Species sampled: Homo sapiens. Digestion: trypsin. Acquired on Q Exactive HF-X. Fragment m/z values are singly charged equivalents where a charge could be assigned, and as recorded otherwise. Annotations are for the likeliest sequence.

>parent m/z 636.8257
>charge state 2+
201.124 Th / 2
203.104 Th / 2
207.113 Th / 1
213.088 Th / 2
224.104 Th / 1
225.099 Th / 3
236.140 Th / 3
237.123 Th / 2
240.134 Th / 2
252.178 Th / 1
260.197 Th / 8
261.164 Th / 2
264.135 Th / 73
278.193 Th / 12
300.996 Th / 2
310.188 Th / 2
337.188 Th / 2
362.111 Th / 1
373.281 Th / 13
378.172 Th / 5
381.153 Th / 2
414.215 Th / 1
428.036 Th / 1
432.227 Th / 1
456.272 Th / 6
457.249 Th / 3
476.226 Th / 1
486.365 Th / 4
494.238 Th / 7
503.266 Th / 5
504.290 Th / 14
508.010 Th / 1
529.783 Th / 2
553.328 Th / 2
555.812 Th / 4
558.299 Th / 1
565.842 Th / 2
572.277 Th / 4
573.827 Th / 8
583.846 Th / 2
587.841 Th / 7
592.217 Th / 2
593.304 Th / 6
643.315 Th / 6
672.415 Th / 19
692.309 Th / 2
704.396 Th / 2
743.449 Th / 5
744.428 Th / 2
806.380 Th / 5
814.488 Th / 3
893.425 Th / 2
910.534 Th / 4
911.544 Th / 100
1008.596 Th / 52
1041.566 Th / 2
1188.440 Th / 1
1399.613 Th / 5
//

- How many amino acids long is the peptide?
  It has 12 residues.

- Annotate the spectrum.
  278.193  y2+
672.415  y6+
743.449  y7+
814.488  y8+
911.544  y9+
456.272  y9++
1008.596  y10+
553.328  y11++
362.111  b3+
261.164  y2-NH3+
264.135  b3-H3PO4+
432.227  b5-H3PO4+
503.266  b6-H3PO4+
587.841  parent-H3PO4++
240.134  internal PAA
337.188  internal PPAA

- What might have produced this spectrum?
  S[Phospho]PPPAAPSPLPR[Label:13C(6)] (confident)

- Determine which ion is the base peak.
  The peak at m/z 911.544 comes from y9+, that is, the last 9 residues (PAAPSPLPR), charge 1+.